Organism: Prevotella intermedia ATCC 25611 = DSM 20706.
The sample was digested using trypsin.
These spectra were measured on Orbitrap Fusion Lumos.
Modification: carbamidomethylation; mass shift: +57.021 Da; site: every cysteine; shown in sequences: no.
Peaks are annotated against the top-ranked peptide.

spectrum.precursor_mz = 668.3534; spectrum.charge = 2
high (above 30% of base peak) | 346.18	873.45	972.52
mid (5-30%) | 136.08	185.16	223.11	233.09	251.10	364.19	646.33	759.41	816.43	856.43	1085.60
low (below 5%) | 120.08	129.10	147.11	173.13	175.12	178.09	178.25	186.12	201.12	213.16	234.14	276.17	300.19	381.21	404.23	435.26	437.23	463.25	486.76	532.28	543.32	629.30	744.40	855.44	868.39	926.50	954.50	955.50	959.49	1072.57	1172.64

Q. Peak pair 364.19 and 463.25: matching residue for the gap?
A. Delta = 99.06; match: valine (V) (residue mass 99.07).

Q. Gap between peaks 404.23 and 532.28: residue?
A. The residue mass of glutamine (Q) is 128.06, which matches the gap of 128.05.

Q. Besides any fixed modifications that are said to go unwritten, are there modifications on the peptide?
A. No modification to report.

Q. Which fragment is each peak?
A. 175.12 = y1, 276.17 = y2, 404.23 = y3, 532.28 = y4, 646.33 = y5, 759.41 = y6, 816.43 = y7, 873.45 = y8, 437.23 = y8 2+, 972.52 = y9, 486.76 = y9 2+, 1085.60 = y10, 1172.64 = y11, 251.10 = b2, 364.19 = b3, 463.25 = b4, 629.30 = y5-NH3, 855.44 = y8-H2O, 856.43 = y8-NH3, 954.50 = y9-H2O, 955.50 = y9-NH3, 233.09 = b2-H2O, 346.18 = b3-H2O, 223.11 = a2, 435.26 = a4, 173.13 = internal SL-CO, 185.16 = internal LV-CO, 201.12 = internal SL, 213.16 = internal LV, 300.19 = internal SLV, 136.08 = Imm-Y

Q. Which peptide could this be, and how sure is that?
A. YSLVGGLNQQTR
Match probability: 0.99
Other contenders: nothing close

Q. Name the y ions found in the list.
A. y1, y2, y3, y4, y5, y6, y7, y8, y9, y10 and y11.